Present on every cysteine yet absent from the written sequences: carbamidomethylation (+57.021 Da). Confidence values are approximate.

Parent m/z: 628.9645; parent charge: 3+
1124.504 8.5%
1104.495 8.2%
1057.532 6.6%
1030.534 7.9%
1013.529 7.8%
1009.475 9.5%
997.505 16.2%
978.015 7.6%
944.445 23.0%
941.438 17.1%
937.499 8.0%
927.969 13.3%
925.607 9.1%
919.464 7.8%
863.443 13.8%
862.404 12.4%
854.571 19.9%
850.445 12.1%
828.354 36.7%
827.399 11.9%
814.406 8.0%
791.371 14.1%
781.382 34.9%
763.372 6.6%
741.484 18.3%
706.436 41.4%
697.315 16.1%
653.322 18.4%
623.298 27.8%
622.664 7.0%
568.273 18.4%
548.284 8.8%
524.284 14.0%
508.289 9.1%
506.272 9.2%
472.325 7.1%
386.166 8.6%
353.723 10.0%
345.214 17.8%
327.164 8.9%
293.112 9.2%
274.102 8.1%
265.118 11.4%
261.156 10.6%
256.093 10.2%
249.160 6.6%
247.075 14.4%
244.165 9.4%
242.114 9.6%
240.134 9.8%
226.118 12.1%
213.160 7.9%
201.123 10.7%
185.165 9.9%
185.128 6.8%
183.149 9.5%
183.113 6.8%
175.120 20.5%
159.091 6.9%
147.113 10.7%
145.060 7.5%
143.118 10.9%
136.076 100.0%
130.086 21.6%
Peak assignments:
- y(1) +K, 147.113
- y(2) +N, 261.156
- y(5) +GSY, 568.273
- y(6) +E, 697.315
- y(7) +M, 828.354
- y(8) +L, 941.438
- y(9) +Y, 1104.495
- b(5), 524.284
- b(6) +E, 653.322
- b(6)++, 327.164
- b(7) +Q, 781.382
- b(8) +Y, 944.445
- b(9) +L, 1057.532
- y(1)-NH3, 130.086
- b(5)-H2O, 506.272
- b(7)-H2O, 763.372
- internal SL-H2O, 183.113
- internal SL, 201.123
- internal EGS-H2O, 256.093
- internal EGS, 274.102
- Imm-Y, 136.076
Match: HSVSLEQYLMEGSYNK (99%)
Modified residues: none | Calculated monoisotopic mass: 1883.8724 Da | Precursor error: -0.4 ppm | Share of listed intensity explained: 44% | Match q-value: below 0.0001 | Taxon: Nematostella vectensis | Observed mass: 1883.872 Da
Probably co-isolated: SGSTAIALLVTPK/2 at m/z 629.37, with b(2) 145.060, y(2) 244.165, y(3) 345.214, y(7) 741.484, y(8) 854.571, y(9) 925.607

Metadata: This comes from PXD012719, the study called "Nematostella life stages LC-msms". Taxonomy: Nematostella vectensis. Proteolysis was carried out with trypsin. Fragment spectra were generated by HCD and measured on Q Exactive.